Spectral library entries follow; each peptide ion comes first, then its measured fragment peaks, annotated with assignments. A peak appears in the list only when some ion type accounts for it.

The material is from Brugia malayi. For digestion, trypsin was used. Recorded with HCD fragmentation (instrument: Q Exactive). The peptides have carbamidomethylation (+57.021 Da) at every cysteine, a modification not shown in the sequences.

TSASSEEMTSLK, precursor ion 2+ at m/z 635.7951
m=102.05;h=97 [imm(E)]
m=104.05;h=105 [imm(M)]
m=129.10;h=324 [y1-H2O]
m=130.09;h=123 [y1-NH3]
m=131.08;h=309 [internal SA-CO]
m=147.11;h=386 [y1]
m=159.08;h=362 [internal SA]
m=161.09;h=787 [a2]
m=171.08;h=999 [b2-H2O]
m=189.09;h=616 [b2]
m=233.09;h=118 [internal MT]
m=242.11;h=675 [b3-H2O]
m=260.12;h=65 [b3]
m=347.15;h=134 [b4]
m=347.23;h=151 [y3]
m=448.27;h=283 [y4]
m=453.71;h=68 [y8-H2O^2+]
m=626.79;h=348 [prec-H2O^2+]
m=708.35;h=258 [y6]
m=837.40;h=269 [y7]
m=924.43;h=427 [y8]
m=993.45;h=81 [y9-H2O]
m=1011.46;h=838 [y9]
m=1082.50;h=757 [y10]
Certainty: 99%

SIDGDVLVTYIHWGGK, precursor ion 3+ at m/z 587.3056
m=110.07;h=220 [imm(H)]
m=129.10;h=86 [y1-H2O]
m=130.09;h=46 [y1-NH3]
m=136.08;h=151 [imm(Y)]
m=145.06;h=35 [internal DG-CO]
m=147.11;h=51 [y1]
m=159.09;h=27 [imm(W)]
m=173.06;h=108 [internal DG]
m=173.13;h=999 [a2]
m=183.11;h=19 [b2-H2O]
m=185.16;h=66 [internal VL-CO]
m=186.12;h=25 [y2-H2O]
m=187.11;h=42 [y2-NH3]
m=201.12;h=127 [b2]
m=204.13;h=51 [y2]
m=213.16;h=52 [internal VL]
m=215.10;h=20 [internal DV]
m=229.12;h=20 [internal ID]
m=237.12;h=38 [internal TY-CO]
m=251.15;h=34 [internal IH]
m=261.16;h=129 [y3]
m=265.12;h=30 [internal TY]
m=272.12;h=43 [internal GDV]
m=288.08;h=327 [internal DGD]
m=296.15;h=60 [internal HW-CO]
m=316.15;h=18 [b3]
m=324.15;h=80 [internal HW]
m=387.15;h=92 [internal DGDV]
m=414.21;h=24 [internal YIH]
m=447.23;h=102 [y4]
m=472.24;h=22 [y8-H2O^2+]
m=515.26;h=26 [internal TYIH]
m=584.29;h=90 [y5]
m=697.38;h=34 [y6]
m=722.88;h=24 [y13^2+]
m=780.40;h=131 [y14^2+]
m=860.44;h=46 [y7]
m=961.49;h=132 [y8]
m=1060.56;h=84 [y9]
m=1173.64;h=46 [y10]
Certainty: 99%